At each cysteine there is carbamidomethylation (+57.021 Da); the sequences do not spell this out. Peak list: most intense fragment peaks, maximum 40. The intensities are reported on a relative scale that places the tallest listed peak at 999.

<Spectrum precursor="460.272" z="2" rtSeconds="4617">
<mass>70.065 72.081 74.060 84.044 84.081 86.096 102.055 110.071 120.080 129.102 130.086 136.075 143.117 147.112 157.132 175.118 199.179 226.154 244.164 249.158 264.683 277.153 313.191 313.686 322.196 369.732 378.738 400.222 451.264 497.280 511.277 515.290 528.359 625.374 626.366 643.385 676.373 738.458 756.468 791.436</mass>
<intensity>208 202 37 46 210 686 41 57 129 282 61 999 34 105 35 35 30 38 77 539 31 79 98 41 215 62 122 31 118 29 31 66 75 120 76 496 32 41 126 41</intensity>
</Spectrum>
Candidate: YLDRKPK 0.98
Bond coverage: 5 of 6
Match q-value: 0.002
Residues whose order the peaks leave open: R4-K5
Labelled peaks:
P immonium	70.065
K-NH3 immonium	84.081
L/I immonium	86.096
y1-H2O+	129.102
y1-NH3+	130.086
Y immonium	136.075
y1+	147.112
y2-H2O+	226.154
y2+	244.164
a2+	249.158
y4++	264.683
b2+	277.153
y5-H2O++	313.191
y5-NH3++	313.686
y5++	322.196
y6-H2O++	369.732
y6++	378.738
p-H2O++	451.264
internal-DRKP	497.280
y4+	528.359
y5-H2O+	625.374
y5+	643.385
b5+	676.373
y6-H2O+	738.458
y6+	756.468

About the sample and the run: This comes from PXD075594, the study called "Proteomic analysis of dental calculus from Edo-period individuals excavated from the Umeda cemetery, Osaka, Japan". Sample conditions: organism: Homo sapiens; material: dental calculus (archaeological). Digestion enzyme: trypsin. Fragmentation by HCD; spectra measured on Q Exactive Plus.